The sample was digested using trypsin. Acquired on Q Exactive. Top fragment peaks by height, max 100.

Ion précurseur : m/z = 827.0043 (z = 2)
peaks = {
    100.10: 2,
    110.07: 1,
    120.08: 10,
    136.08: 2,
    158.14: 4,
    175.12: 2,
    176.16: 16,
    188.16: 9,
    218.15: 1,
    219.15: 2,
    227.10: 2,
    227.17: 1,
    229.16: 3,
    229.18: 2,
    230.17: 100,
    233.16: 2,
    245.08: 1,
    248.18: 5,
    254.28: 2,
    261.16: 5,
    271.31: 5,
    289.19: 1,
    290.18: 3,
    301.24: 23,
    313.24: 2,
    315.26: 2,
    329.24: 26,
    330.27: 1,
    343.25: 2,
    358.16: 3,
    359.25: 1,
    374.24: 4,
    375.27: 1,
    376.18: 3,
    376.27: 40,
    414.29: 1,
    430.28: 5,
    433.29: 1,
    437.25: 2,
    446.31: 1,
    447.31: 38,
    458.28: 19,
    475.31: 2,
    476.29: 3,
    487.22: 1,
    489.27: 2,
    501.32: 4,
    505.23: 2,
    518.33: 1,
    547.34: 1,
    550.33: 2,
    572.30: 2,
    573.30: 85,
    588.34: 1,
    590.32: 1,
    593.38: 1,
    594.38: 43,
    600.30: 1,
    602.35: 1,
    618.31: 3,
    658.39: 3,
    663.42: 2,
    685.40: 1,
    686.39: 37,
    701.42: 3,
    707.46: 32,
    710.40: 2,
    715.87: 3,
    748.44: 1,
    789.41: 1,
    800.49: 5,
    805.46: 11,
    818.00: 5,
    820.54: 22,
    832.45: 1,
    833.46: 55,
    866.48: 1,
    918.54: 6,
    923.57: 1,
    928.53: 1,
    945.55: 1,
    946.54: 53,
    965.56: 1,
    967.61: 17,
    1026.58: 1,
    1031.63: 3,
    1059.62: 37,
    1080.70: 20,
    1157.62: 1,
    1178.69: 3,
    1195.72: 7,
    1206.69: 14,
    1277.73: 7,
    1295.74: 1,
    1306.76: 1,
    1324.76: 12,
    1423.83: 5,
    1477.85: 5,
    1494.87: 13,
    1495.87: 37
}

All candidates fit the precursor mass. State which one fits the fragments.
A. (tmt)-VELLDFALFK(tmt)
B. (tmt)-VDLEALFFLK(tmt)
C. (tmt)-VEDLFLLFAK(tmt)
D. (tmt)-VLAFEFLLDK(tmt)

Option: C; peptide: (tmt)-VEDLFLLFAK(tmt). A count of matched b and y ions gives 8 for A, 6 for B, 18 for C and 4 for D.

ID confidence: 0.99
Explained peaks:
| m/z | ion |
|---|---|
| 376.27 | y1 |
| 447.31 | y2 |
| 594.38 | y3 |
| 707.46 | y4 |
| 820.54 | y5 |
| 967.61 | y6 |
| 1080.70 | y7 |
| 1195.72 | y8 |
| 1324.76 | y9 |
| 329.24 | b1 |
| 458.28 | b2 |
| 573.30 | b3 |
| 686.39 | b4 |
| 833.46 | b5 |
| 946.54 | b6 |
| 1059.62 | b7 |
| 1206.69 | b8 |
| 1277.73 | b9 |
| 359.25 | y1-NH3 |
| 1178.69 | y8-NH3 |
| 1306.76 | y9-H2O |
| 928.53 | b6-H2O |
| 301.24 | a1 |
| 430.28 | a2 |
| 658.39 | a4 |
| 805.46 | a5 |
| 918.54 | a6 |
| 1031.63 | a7 |
| 818.00 | prec-H2O^2 |
| 227.17 | internal LL |
| 233.16 | internal LF-CO |
| 245.08 | internal ED |
| 261.16 | internal LF |
| 358.16 | internal EDL |
| 374.24 | internal LFL |
| 376.18 | internal DLF |
| 489.27 | internal DLFL |
| 505.23 | internal EDLF |
| 120.08 | immonium F |
| 230.17 | tag ion |